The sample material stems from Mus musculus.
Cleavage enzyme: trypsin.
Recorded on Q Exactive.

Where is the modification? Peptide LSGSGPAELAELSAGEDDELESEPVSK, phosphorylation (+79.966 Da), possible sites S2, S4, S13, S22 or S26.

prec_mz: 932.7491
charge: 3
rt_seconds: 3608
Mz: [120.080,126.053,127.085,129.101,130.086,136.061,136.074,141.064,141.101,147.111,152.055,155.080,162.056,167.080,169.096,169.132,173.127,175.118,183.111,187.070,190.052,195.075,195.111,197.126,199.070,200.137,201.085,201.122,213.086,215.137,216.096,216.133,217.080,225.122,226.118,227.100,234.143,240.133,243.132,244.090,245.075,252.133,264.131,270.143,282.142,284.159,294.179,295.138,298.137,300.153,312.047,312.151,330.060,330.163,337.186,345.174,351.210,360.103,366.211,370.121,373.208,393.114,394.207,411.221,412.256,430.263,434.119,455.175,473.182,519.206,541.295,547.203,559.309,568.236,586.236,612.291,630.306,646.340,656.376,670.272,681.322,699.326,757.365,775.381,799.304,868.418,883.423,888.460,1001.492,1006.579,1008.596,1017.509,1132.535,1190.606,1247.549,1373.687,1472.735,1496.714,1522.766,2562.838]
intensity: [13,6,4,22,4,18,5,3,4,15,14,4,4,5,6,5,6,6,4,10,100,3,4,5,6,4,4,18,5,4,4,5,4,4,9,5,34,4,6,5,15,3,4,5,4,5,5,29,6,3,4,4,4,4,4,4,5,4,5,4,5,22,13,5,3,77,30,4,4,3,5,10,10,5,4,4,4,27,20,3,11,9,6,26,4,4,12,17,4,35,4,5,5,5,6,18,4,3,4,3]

Putting the modification on S13 matches b4 at 345.174 and b8 at 699.326; putting it on S4 does not. Judged by y6 at 646.340, y7 at 775.381 and y8 at 888.460, the fit is to S13 and not to S22. The fragment evidence, b2 at 201.122, b4 at 345.174 and b8 at 699.326, agrees with S13 but not with S2. LSGSGPAELAELS(ph)AGEDDELESEPVSK, with S13 as the site.

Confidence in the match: 99%
Assignments: {"y4": 430.26, "y2": 234.14, "y6": 646.34, "y7": 775.38, "y1-18": 129.10, "b2": 201.12, "y8": 888.46, "y1": 147.11, "b8-18": 681.32, "y5": 559.31, "int(GPA)": 226.12, "b8": 699.33, "y7-18": 757.37, "int(PAE)": 298.14, "a2": 173.13, "y11": 1247.55, "y2-18": 216.13, "y9": 1017.51, "y10": 1132.54, "int(PAEL)": 411.22, "int(PVS)": 284.16, "y5-18": 541.30, "y1-17": 130.09, "int(DDEL)": 473.18, "int(LES)": 330.16, "int(LES-18)": 312.15, "b2-18": 183.11, "b3-18": 240.13, "b4": 345.17, "int(EDD)": 360.10, "y4-18": 412.26}